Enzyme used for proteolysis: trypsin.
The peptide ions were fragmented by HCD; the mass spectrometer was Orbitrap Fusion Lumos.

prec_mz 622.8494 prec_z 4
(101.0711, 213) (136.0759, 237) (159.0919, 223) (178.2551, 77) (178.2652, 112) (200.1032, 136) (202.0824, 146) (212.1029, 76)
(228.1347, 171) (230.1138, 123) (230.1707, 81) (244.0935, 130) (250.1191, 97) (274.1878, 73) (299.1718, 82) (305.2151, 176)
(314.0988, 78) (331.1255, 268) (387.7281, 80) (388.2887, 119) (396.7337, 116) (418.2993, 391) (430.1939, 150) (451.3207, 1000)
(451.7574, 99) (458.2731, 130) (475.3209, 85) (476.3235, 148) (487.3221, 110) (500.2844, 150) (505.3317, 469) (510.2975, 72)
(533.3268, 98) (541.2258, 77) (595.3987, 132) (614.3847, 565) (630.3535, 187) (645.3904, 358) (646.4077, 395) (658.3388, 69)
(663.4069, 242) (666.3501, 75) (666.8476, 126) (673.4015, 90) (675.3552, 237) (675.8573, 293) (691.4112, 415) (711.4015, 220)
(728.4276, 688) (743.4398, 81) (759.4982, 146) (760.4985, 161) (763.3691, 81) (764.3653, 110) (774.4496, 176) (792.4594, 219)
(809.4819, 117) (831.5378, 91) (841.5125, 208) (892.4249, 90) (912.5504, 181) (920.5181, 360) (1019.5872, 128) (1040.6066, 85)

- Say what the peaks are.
  101.07 [imm(Q)], 136.08 [imm(Y)], 159.09 [imm(W)], 200.10 [internal-QA], 202.08 [internal-SN], 212.10 [internal-TQ-H2O], 228.13 [internal-QV], 230.11 [internal-TQ], 244.09 [internal-NE], 299.17 [internal-VQA], 305.22 [tag ion], 331.13 [internal-SNE], 418.30 [b(1)], 430.19 [internal-VSNE], 451.32 [y(1)], 487.32 [b(2)-H2O], 505.33 [b(2)], 614.38 [y(2)], 673.40 [b(3)-H2O], 691.41 [b(3)], 711.40 [y(3)-NH3], 728.43 [y(3)], 774.45 [b(4)-H2O], 792.46 [b(4)], 841.51 [y(4)], 912.55 [y(5)], 920.52 [b(5)], 1019.59 [b(6)], 1040.61 [y(6)]

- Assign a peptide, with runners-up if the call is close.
  1. (tmtpro)-LSWTQVSNEVQALNYK(tmtpro) 99%

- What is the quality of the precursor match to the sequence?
  The calculated m/z is 622.8477, so the error is +2.7 ppm.

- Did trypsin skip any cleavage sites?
  No missed sites.